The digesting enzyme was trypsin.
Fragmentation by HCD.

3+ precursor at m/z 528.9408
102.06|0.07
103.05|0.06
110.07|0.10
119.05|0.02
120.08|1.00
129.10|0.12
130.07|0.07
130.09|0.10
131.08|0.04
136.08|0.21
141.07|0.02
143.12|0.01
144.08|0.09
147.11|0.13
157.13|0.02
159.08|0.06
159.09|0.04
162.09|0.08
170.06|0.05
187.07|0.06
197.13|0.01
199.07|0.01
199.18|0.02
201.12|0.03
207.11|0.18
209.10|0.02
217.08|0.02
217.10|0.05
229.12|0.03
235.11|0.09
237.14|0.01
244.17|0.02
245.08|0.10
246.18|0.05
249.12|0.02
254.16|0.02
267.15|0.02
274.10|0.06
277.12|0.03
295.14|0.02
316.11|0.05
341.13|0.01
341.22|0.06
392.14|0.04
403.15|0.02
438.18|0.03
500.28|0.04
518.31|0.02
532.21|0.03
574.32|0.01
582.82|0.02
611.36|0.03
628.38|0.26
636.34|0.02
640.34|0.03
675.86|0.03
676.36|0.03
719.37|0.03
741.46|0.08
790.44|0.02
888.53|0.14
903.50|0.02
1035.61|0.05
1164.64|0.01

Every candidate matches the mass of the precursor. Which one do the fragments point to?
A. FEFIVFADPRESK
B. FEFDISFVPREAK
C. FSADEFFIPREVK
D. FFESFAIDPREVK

Answer: C
Ion types: b and y; matched: 4 for A, 3 for B, 13 for C and 5 for D.

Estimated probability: 0.99
Peaks accounted for:
102.06,E immonium
120.08,F immonium
129.10,y1-18
130.09,y1-17
131.08,internal-SA-28
141.07,internal-SA-18
147.11,y1
159.08,internal-SA
187.07,internal-AD
201.12,internal-EV-28
207.11,a2
217.08,internal-DE-28
217.10,b2-18
229.12,internal-EV
235.11,b2
245.08,internal-DE
246.18,y2
249.12,internal-EF-28
254.16,internal-PR
267.15,internal-FF-28
274.10,internal-SAD
277.12,internal-EF
295.14,internal-FF
316.11,internal-ADE
392.14,internal-DEF
403.15,internal-SADE
518.31,y8(2+)
532.21,b5-18
582.82,y9(2+)
611.36,y5-17
628.38,y5
640.34,y10(2+)
675.86,y11(2+)
676.36,y11(2+)+i
719.37,y12(2+)
741.46,y6
888.53,y7
1035.61,y8
1164.64,y9